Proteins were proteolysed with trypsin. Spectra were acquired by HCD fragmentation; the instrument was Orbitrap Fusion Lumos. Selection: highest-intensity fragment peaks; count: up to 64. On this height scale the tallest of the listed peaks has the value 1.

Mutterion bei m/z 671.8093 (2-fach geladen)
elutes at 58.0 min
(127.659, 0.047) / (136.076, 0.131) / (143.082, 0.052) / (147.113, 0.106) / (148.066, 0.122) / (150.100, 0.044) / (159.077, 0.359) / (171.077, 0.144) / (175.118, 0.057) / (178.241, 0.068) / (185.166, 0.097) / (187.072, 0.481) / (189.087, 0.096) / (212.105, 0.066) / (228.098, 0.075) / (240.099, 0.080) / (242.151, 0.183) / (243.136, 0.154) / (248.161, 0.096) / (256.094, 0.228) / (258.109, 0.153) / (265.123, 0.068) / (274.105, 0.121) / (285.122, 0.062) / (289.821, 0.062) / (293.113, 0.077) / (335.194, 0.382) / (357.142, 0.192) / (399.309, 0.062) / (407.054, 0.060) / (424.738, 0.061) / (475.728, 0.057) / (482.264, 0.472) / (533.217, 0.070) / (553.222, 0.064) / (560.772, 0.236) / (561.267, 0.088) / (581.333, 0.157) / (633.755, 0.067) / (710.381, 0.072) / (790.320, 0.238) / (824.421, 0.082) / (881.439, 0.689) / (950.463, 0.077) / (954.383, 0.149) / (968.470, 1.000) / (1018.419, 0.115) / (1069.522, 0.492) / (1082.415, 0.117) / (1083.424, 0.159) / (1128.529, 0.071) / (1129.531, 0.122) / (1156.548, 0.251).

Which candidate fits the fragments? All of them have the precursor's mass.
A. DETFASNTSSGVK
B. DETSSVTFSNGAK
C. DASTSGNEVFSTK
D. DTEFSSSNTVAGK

DASTSGNEVFSTK, candidate C. Count the b and y ions that match: 1 for A, 1 for B, 13 for C and 1 for D.

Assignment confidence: confident, 99%
Peak labels:
- 968.470: y9
- 881.439: y8
- 1069.522: y10
- 187.072: b2
- 482.264: y4
- 335.194: y3
- 159.077: a2
- 1156.548: y11
- 256.094: b3-H2O
- 357.142: b4-H2O
- 581.333: y5
- 171.077: internal ST-H2O
- 274.105: b3
- 147.113: y1
- 189.087: internal ST
- 248.161: y2
- 824.421: y7
- 950.463: y9-H2O
- 710.381: y6
- 475.728: y9-H2O^2